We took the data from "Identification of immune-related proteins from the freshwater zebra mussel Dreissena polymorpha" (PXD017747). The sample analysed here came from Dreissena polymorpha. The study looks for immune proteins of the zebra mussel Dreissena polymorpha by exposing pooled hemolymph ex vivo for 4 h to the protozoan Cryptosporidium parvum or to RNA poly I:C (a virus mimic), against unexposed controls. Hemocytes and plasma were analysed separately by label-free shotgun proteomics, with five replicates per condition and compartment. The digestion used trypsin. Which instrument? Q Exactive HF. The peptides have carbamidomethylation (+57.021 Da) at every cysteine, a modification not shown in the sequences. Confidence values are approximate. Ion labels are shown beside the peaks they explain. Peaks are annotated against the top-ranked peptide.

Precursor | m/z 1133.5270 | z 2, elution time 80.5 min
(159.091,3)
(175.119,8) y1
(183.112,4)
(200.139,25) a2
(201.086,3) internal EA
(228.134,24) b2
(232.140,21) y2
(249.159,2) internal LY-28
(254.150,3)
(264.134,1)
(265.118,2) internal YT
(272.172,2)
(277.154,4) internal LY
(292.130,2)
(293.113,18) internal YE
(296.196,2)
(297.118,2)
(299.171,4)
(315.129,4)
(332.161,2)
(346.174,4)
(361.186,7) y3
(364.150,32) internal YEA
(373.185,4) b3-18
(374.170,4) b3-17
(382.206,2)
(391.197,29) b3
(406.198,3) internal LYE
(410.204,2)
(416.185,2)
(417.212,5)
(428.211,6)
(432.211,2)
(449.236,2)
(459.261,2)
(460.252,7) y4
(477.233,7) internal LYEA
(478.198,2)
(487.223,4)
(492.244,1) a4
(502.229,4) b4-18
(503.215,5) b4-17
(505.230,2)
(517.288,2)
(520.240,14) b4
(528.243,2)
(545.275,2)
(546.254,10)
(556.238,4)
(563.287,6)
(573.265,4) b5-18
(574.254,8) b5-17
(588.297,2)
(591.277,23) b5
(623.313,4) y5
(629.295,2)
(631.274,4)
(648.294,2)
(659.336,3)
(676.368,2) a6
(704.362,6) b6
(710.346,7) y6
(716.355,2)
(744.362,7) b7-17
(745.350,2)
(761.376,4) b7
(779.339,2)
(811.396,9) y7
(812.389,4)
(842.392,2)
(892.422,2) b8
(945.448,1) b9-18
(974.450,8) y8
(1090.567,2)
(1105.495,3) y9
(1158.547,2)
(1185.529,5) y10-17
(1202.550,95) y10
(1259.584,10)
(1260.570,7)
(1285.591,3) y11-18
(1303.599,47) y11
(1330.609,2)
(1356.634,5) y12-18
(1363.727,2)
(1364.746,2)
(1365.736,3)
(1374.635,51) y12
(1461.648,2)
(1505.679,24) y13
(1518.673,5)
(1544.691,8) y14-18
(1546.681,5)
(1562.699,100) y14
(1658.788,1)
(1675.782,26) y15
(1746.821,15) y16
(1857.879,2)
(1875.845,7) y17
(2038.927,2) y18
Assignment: NLYEAIGMATPMYTSYVEGR, high
PTMs: none; Monoisotopic mass: 2265.0446 Da; Precursor mass error: -2.3 ppm; Backbone bonds with an ion: 18 of 19; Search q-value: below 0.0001; Protein match: Ig-like domain-containing protein (DPMN_093215, A0A9D4R1N1); Location: 198-217; Observed mass: 2265.039 Da; Order not shown by the fragments: N1-L2